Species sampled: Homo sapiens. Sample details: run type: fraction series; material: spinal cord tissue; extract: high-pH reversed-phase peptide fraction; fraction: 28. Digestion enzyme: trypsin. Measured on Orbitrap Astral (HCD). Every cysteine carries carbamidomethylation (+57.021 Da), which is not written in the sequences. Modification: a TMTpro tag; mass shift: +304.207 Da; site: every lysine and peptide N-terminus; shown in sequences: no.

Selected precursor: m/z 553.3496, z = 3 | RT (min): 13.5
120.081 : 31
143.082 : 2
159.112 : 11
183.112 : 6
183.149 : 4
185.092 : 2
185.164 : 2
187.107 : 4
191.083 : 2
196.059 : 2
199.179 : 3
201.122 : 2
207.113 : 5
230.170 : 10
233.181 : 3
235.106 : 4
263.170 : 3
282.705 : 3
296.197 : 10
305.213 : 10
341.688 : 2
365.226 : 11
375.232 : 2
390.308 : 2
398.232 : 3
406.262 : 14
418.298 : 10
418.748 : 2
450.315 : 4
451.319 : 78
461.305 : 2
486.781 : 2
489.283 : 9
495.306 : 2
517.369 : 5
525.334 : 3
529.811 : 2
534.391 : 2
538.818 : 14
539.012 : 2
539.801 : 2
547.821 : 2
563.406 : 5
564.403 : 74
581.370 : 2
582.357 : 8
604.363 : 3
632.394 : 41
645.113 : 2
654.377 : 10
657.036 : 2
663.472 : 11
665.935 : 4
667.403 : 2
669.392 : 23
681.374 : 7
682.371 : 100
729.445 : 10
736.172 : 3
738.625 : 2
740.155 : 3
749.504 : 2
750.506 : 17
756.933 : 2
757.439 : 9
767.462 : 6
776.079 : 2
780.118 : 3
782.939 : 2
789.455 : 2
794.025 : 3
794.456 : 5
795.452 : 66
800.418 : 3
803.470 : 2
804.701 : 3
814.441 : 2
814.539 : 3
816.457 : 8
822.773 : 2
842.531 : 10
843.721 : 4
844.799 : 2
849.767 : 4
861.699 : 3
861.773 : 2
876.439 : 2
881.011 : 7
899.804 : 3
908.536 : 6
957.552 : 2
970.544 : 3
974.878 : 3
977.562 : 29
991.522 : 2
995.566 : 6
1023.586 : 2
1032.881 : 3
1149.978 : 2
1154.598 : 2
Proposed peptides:
#1 TFELISVIK (prob. 99%)
Calculated monoisotopic mass: 1657.0311 Da
Precursor error: -2.5 ppm
Explained intensity: 58%
Bonds covered: 7 of 8
Protein match: Receptor-type tyrosine-protein phosphatase zeta (PTPRZ1, P23471)
Location: 2201-2209
Taxon: Homo sapiens
Labelled peaks: imm. F 120.081; int(SV-28) 159.112; int(IS-18) 183.112; int(SV) 187.107; int(IS) 201.122; y2(2+) 282.705; intact tag 305.213; b1 406.262; y1 451.319; a2 525.334; y2 564.403; a3 654.377; y3 663.472; b3 682.371; y4 750.506; a4 767.462; b4 795.452; b5 908.536; b6-18 977.562; b6 995.566
Likely co-fragmented peptide: LVDPLFSMK [z=3] - b2 517.369; y2 582.357; b3 632.394; y3 669.392; b4 729.445; y4 816.457; b5 842.531